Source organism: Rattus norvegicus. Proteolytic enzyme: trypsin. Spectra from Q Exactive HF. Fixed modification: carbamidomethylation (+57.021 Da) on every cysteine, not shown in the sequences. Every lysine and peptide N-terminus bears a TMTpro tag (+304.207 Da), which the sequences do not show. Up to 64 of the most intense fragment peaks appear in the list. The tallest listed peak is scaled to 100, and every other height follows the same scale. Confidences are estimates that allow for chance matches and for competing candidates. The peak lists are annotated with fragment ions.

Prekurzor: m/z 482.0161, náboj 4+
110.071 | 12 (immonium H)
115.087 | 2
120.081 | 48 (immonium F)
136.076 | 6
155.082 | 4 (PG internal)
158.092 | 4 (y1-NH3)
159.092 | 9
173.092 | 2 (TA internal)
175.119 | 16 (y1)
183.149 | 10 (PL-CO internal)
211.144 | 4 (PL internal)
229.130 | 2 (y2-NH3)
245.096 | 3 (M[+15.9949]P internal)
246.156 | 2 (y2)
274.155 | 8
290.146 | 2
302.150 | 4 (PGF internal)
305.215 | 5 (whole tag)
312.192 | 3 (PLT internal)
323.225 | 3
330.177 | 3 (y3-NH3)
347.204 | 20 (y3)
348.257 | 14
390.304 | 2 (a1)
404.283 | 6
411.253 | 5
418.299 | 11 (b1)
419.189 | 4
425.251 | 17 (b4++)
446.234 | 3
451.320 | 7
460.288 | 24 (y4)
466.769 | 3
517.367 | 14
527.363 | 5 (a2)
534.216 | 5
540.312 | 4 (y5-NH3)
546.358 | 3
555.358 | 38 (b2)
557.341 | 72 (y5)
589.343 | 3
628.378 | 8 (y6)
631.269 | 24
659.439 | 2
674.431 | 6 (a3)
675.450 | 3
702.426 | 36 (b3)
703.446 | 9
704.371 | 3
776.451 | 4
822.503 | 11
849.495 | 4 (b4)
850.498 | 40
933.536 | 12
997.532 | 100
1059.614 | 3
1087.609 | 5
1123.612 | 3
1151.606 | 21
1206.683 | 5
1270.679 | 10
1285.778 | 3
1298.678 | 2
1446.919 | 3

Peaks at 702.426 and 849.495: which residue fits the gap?
A difference of 147.069 is observed; it matches phenylalanine (F), residue mass 147.068.

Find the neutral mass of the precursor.
1924.035 Da; that is (m/z − 1.00728) times 4.

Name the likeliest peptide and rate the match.
LHFFM[+15.9949]PGFAPLTAR
Match confidence: 99%

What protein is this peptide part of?
Tubulin beta-3 chain (Tubb3, Q4QRB4), residues 263 to 276 (shared; other genes: 2).

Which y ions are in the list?
y1, y2, y3, y4, y5 and y6.

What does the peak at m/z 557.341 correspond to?
The ion y5 accounts for m/z 557.341: the last 5 residues (PLTAR), charge 1+.